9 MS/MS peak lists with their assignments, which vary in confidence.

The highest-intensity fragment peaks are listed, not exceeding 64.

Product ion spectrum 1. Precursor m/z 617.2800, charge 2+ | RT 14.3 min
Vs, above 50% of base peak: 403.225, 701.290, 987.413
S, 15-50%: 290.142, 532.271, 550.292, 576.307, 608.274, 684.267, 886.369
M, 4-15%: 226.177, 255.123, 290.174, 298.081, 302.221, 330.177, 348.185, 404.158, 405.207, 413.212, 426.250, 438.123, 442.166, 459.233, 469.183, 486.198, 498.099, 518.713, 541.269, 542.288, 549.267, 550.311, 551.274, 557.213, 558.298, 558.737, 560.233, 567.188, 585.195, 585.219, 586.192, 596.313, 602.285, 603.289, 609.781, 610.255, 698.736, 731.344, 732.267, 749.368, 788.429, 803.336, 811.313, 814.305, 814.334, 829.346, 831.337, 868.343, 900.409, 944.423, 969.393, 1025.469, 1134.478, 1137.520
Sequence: unidentified

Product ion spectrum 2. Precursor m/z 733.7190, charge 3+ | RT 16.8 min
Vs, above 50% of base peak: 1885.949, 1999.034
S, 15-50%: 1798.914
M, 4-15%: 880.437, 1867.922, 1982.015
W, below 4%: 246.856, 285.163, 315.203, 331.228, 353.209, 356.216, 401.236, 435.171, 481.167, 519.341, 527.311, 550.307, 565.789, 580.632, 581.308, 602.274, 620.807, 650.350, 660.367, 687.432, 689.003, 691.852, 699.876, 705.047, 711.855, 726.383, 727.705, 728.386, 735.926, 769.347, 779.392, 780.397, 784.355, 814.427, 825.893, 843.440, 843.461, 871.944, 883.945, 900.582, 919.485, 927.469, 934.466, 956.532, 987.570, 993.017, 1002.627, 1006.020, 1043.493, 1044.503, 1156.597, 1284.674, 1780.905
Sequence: SLLSGNTELKIYTETW(+31.99)LAK
Est. probability: 0.85
Fragment assignments: 331.228 -> y3 | 401.236 -> b4 | 650.350 -> y5 | 660.367 -> b12(2+) | 779.392 -> y6 | 814.427 -> y13(2+) | 880.437 -> y7 | 934.466 -> y16-18(2+) | 1043.493 -> y8 | 1044.503 -> y8 isotope | 1156.597 -> y9 | 1284.674 -> y10 | 1780.905 -> y15-18 | 1798.914 -> y15 | 1867.922 -> y16-18 | 1885.949 -> y16 | 1982.015 -> b17 | 1999.034 -> y17

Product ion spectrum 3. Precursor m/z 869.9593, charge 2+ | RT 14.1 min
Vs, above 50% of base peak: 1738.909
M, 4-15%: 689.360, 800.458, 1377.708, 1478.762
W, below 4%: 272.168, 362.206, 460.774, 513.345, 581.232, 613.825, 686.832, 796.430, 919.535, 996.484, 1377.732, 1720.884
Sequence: FITPYW(+31.99)VGTEKLPR
Est. probability: 0.85
Fragment assignments: 272.168 -> y2 | 362.206 -> b3 | 513.345 -> y4 | 689.360 -> y11(2+) | 796.430 -> y13(2+) | 800.458 -> y7 | 996.484 -> b8 | 1377.708 -> y11 | 1478.762 -> y12 | 1738.909 -> p

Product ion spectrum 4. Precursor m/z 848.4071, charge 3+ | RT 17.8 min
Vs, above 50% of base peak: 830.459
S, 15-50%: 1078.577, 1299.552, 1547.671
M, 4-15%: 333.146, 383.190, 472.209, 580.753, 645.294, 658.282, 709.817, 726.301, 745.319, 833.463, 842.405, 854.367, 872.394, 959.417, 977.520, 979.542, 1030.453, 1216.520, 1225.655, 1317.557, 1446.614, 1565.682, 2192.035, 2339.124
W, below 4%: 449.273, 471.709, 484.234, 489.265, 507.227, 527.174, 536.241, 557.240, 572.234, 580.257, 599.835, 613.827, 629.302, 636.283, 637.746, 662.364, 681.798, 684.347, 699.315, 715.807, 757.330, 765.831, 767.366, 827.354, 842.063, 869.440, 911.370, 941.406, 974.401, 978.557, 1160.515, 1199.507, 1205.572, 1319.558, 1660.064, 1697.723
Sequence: unidentified

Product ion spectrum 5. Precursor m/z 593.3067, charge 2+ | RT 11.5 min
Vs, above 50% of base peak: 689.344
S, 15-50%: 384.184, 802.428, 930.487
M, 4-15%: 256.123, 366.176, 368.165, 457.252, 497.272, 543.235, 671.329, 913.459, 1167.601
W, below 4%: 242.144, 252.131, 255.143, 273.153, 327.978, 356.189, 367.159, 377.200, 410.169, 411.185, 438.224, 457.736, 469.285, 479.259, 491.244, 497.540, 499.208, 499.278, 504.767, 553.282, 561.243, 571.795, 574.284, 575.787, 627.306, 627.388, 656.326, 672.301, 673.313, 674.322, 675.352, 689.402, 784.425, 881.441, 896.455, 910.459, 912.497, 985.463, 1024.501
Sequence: (+27.99)-NIQLPTNTEK
Est. probability: 0.75
Fragment assignments: 356.189 -> a3 | 366.176 -> b3-18 | 367.159 -> b3-17 | 377.200 -> y3 | 384.184 -> b3 | 479.259 -> b4-18 | 491.244 -> y4 | 497.272 -> b4 | 574.284 -> y5-18 | 671.329 -> y6-18 | 689.344 -> y6 | 802.428 -> y7 | 910.459 -> b8 | 913.459 -> y8-17 | 930.487 -> y8

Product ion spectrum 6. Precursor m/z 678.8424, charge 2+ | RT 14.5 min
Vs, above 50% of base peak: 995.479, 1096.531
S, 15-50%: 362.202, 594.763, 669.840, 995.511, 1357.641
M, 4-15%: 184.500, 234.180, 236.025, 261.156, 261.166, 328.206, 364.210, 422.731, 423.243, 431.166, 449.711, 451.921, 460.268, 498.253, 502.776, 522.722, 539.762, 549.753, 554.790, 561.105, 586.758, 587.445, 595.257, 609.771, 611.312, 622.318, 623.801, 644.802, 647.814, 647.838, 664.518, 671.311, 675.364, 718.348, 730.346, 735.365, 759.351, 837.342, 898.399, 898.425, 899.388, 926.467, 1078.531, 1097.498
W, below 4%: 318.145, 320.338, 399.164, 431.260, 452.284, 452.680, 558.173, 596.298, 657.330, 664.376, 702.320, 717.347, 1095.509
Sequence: FITPYW(+15.99)VGTEK
Est. probability: 0.25
Fragment assignments: 261.156 -> b2 | 362.202 -> b3 | 449.711 -> y7(2+) | 498.253 -> y8(2+) | 539.762 -> y9-18(2+) | 596.298 -> y10-18(2+) | 622.318 -> b5 | 669.840 -> p-18(2+) | 717.347 -> y6-18 | 718.348 -> y6-17 | 735.365 -> y6 | 898.425 -> y7 | 995.479 -> y8 | 1078.531 -> y9-18 | 1096.531 -> y9

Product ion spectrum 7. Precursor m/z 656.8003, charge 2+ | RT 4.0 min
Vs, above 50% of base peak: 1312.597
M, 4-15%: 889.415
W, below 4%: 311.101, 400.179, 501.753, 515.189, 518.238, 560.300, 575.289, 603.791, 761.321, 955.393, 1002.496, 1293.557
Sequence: M(+31.99)FIKNEC(+57.02)PNK
Est. probability: 0.90
Fragment assignments: 311.101 -> b2 | 501.753 -> y8(2+) | 518.238 -> y4 | 575.289 -> y9(2+) | 761.321 -> y6 | 889.415 -> y7 | 955.393 -> b7 | 1002.496 -> y8 | 1312.597 -> p

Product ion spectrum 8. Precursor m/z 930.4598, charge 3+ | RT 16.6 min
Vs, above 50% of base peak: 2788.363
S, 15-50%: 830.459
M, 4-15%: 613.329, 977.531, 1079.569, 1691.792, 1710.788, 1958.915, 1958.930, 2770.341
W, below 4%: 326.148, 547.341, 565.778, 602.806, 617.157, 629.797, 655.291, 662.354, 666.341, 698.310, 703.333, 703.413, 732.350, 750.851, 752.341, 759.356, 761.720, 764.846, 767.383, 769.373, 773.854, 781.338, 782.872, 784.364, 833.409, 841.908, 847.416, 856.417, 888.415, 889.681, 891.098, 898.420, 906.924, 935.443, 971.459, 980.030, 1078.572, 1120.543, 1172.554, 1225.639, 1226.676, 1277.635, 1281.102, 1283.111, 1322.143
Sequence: VKN(+0.98)AFGDGLSQSAEGTFTFPADVTTVK with an M+1 precursor
Est. probability: 0.70
Close rivals: VKNAFGDGLSQ(+0.98)SAEGTFTFPADVTTVK with an M+1 precursor, 0.20
Fragment assignments, assuming the first: 547.341 -> y5 | 613.329 -> y11(2+) | 629.797 -> b13-18(2+) | 703.333 -> b14(2+) | 773.854 -> b16-17(2+) | 830.459 -> y8 | 971.459 -> b19-17(2+) | 977.531 -> y9 | 1078.572 -> y10 | 1079.569 -> y10 isotope | 1225.639 -> y11 | 1281.102 -> y25(2+) | 1710.788 -> b17 | 1958.915 -> b19 | 2788.363 -> p

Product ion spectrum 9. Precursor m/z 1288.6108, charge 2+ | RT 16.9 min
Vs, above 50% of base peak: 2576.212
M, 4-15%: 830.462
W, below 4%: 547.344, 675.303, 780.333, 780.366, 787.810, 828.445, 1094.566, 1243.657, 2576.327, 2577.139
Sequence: no reliable match

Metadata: The digesting enzyme was trypsin. Instrument: timsTOF Pro; fragmentation: CID.